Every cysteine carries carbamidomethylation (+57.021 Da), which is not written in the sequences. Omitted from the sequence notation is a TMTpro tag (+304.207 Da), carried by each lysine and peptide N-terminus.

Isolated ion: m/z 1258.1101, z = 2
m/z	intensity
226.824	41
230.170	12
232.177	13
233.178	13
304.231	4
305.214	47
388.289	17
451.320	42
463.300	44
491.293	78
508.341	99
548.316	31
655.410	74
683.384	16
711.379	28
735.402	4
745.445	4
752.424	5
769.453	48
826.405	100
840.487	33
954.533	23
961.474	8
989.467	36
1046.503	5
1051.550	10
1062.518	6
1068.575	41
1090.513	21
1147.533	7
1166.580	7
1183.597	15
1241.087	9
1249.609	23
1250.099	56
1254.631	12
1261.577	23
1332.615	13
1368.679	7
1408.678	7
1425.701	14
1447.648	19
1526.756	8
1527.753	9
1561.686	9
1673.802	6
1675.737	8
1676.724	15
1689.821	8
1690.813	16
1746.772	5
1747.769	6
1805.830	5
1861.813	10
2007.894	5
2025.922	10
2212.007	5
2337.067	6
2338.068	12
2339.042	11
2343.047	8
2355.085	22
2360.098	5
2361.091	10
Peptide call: WGYDYTGNADNNANFGK, high
Formula: C100[13C]14H161N25[15N]4O35 | Precursor error: -0.2 ppm | Bonds covered: 16 of 16 | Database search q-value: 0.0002 | Stretches of unproven order: none
Peaks accounted for: 451.320 [y1] | 508.341 [y2] | 655.410 [y3] | 769.453 [y4] | 840.487 [y5] | 954.533 [y6] | 1068.575 [y7] | 1183.597 [y8] | 1254.631 [y9] | 1368.679 [y10] | 1425.701 [y11] | 1526.756 [y12] | 1689.821 [y13] | 491.293 [b1] | 548.316 [b2] | 711.379 [b3] | 826.405 [b4] | 989.467 [b5] | 1090.513 [b6] | 1147.533 [b7] | 1261.577 [b8] | 1332.615 [b9] | 1447.648 [b10] | 1561.686 [b11] | 1675.737 [b12] | 1746.772 [b13] | 2007.894 [b15] | 752.424 [y4-17] | 1051.550 [y7-17] | 1166.580 [y8-17] | 1408.678 [y11-17] | 463.300 [a1] | 683.384 [a3] | 961.474 [a5] | 1062.518 [a6] | 1249.609 [precursor-17^2] | 305.214 [whole tag] | 1527.753 [y12 iso1] | 1690.813 [y13 iso1] | 1747.769 [b13 iso1]

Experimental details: The protein sample was treated with trypsin for digestion. Instrument: Orbitrap Fusion Lumos.